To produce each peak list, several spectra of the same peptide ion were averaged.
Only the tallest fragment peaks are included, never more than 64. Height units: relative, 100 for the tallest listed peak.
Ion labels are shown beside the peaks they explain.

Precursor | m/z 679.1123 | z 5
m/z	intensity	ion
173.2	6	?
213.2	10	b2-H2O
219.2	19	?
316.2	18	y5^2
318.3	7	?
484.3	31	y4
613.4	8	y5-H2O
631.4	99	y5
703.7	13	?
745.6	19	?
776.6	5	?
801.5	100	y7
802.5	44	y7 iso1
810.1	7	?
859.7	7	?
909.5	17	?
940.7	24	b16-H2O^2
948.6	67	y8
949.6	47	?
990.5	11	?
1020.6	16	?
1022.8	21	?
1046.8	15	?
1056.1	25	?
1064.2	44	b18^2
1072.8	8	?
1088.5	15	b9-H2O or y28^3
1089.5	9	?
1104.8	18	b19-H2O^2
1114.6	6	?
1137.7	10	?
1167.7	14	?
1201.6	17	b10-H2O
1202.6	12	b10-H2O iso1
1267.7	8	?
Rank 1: ETM(ox)EDTHFVLPHVSEENDVFAFGIFDGHR [strong, 90%]
Modified residues: oxidation on M3; Order not fixed by the main ion series: E1-D18, V19-A21, G23-I24, D26-R29

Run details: The sample was sourced from Zea mays. The method of fragmentation was HCD. Low-resolution MS/MS; allow 0.5 m/z on fragment masses.